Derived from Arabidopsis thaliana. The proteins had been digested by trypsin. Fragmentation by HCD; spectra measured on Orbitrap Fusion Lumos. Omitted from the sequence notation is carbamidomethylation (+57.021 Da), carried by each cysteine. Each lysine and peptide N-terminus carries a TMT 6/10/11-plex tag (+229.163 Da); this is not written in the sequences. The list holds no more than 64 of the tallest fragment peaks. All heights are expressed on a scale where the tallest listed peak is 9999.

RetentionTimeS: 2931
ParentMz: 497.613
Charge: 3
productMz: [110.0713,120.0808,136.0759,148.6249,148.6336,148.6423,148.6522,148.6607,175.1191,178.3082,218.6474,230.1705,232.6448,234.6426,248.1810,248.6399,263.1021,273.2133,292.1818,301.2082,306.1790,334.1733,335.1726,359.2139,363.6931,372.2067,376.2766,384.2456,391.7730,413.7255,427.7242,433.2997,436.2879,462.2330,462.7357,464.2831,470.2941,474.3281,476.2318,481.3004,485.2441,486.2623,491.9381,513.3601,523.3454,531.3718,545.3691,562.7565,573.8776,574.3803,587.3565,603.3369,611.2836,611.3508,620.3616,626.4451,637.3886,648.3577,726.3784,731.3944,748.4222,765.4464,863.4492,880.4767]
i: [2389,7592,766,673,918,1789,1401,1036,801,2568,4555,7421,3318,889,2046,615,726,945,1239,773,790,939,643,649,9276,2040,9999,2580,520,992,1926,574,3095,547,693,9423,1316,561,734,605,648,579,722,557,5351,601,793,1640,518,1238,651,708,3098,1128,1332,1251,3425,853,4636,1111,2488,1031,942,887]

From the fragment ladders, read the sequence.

The precursor appears at m/z 497.613 with charge 3+; its neutral mass is 1489.817 Da.

The y-ion series, read from the C-terminus, with a start of 19.018 (water plus a proton):
y1 376.2766: +357.2588 = K(+229.16)
y2 523.3454: +147.0688 = F
y3 637.3886: +114.0432 = N
y4 765.4464: +128.0578 = Q
y5 880.4767: +115.0303 = D
Spacing between the final y ion and MH+: 610.35 = residues not identified by this step

The b ions, taken from the N-terminus, build up from a proton (1.007):
b2 464.2831: +463.2758 = possibly A + Y, or F + S, or H + P, after taking off the terminal +229.16
b3 611.3508: +147.0677 = F
b4 726.3784: +115.0276 = D

From these steps alone: <gap 463.2758>FDQNFK.

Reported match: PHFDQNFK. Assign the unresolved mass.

463.2758 Da is (+229.16)-PH, whose residues add up to 463.275.
The whole peptide comes to 1489.808 Da, against 1489.817 measured.

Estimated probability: 0.98
Assigned peaks: 376.2766 = y1; 464.2831 = b2; 363.6931 = b4++; 120.0808 = imm. F; 230.1705 = cleaved tag; 523.3454 = y2; 726.3784 = b4; 637.3886 = y3; 232.6448 = b2++; 436.2879 = a2; 748.4222 = y4-NH3; 110.0713 = imm. H; 427.7242 = b5++; 620.3616 = y3-NH3; 611.3508 = b3; 765.4464 = y4; 863.4492 = y5-NH3; 880.4767 = y5; 306.1790 = b3++; 476.2318 = b6-NH3++; 263.1021 = internal-FD; 491.9381 = precursor-NH3+++